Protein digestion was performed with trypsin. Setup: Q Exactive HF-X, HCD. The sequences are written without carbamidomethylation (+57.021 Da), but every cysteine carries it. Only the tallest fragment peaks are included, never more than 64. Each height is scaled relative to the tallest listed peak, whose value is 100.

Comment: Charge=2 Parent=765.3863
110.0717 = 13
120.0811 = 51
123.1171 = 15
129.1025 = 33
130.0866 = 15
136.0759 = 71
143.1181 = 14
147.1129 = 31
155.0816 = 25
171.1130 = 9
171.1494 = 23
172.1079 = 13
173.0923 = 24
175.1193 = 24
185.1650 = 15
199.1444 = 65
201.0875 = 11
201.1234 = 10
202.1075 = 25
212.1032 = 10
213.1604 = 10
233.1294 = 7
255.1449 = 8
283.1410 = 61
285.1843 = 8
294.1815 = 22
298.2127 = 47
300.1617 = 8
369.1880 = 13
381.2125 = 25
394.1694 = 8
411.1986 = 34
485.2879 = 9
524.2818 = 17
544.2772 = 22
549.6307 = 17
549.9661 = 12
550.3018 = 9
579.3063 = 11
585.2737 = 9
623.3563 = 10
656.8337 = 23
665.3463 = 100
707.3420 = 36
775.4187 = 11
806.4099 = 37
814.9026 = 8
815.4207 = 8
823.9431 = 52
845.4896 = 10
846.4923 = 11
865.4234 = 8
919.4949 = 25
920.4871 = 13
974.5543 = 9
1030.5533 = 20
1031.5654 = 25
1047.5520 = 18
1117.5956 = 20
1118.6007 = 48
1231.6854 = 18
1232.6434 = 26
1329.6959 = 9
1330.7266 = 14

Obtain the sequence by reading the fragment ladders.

The uncharged mass of the precursor at m/z 765.3863 (2+) is 1528.758 Da.

Series: y; read from: C-terminus; start: water plus a proton (19.018):
y1 147.1129: +128.0951 = K
y2 294.1815: +147.0686 = F
y3 381.2125: +87.0310 = S
y4 544.2772: +163.0647 = Y
y5 707.3420: +163.0648 = Y
y6 806.4099: +99.0679 = V
y7 919.4949: +113.0850 = L/I
y8 1047.5520: +128.0571 = Q
y10 1232.6434: +185.0914 = a gap (could be A + N, or G + Q, in either order)
y11 1329.6959: +97.0525 = P
Remaining mass between the last y ion and MH+: 200.07 = a gap (could be A + E, in either order)

Result: (200.07 Da)P(185.0914 Da)QLVYYSFK, incomplete where a mass is shown. Mass does not tell L from I, so L stands for either.

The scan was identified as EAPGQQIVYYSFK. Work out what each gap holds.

EA accounts for the 200.07 gap (calc. 200.080).
GQ accounts for the 185.0914 gap (calc. 185.080).
The peptide's calculated mass is 1528.756 Da.

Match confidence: 0.99
Peak annotations: {"y1": 147.11, "y2": 294.18, "y3": 381.21, "y4": 544.28, "y5": 707.34, "y6": 806.41, "y7": 919.49, "y8": 1047.55, "y8(2+)": 524.28, "y10": 1232.64, "y11": 1329.70, "y11(2+)": 665.35, "b2": 201.09, "y1-H2O": 129.10, "y1-NH3": 130.09, "y9-H2O(2+)": 579.31, "y11-NH3(2+)": 656.83, "a2": 173.09, "internal-PG": 155.08, "internal-IV-CO": 185.17, "internal-IV": 213.16, "internal-PGQ": 283.14, "internal-PGQQ": 411.20, "internal-PGQQIV": 623.36, "imm(F)": 120.08, "imm(Y)": 136.08}